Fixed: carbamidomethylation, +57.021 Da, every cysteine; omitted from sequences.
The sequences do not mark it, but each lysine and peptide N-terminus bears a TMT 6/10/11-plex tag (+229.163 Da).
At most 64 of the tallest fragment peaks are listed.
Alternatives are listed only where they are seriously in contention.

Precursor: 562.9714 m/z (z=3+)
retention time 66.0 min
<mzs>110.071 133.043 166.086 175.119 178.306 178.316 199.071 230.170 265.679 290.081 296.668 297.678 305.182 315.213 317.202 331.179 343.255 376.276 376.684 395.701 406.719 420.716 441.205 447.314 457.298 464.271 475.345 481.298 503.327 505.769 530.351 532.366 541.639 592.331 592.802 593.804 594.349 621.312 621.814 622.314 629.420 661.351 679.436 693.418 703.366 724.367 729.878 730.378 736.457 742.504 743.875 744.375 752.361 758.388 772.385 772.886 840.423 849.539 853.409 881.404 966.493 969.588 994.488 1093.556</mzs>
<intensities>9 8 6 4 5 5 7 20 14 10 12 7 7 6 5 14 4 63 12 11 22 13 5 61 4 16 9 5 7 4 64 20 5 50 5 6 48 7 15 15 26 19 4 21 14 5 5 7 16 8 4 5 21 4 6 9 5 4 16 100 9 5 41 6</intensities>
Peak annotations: 881.404 b5, 530.351 y3-CH4SO, 376.276 y1, 447.314 y2, 592.331 b3, 594.349 y3, 994.488 b6, 629.420 y4-CH4SO, 752.361 b4, 693.418 y4, 230.170 cleaved tag, 464.271 b2, 853.409 a5, 265.679 y3-CH4SO(2+), 290.081 internal CE, 966.493 a6, 133.043 immonium C(cam), 742.504 y5-CH4SO, 297.678 y3(2+), 1093.556 b7, 724.367 a4, 541.639 precursor-CH4SO(3+), 317.202 b1
Ranked matches: {"SFQCELVM[Oxidation]AK": 0.99}
Mods: oxidation on M8
Elemental formula: C68[13C]8H125N15[15N]2O21S2
Calculated mass: 1685.8886 Da
Error: +2.2 ppm
Matched intensity: 64%
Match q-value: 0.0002
Neutral mass: 1685.892 Da
Residues the ladder does not order: none

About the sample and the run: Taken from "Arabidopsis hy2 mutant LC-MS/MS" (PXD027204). The sample was obtained from Arabidopsis thaliana. The sample: strain: Col-4; material: seedlings; genotype: wild type; medium: half-strength Murashige and Skoog, 1% sucrose, agar; fraction: 5. Cleaved with trypsin. Fragmentation by HCD; spectra measured on Orbitrap Fusion Lumos.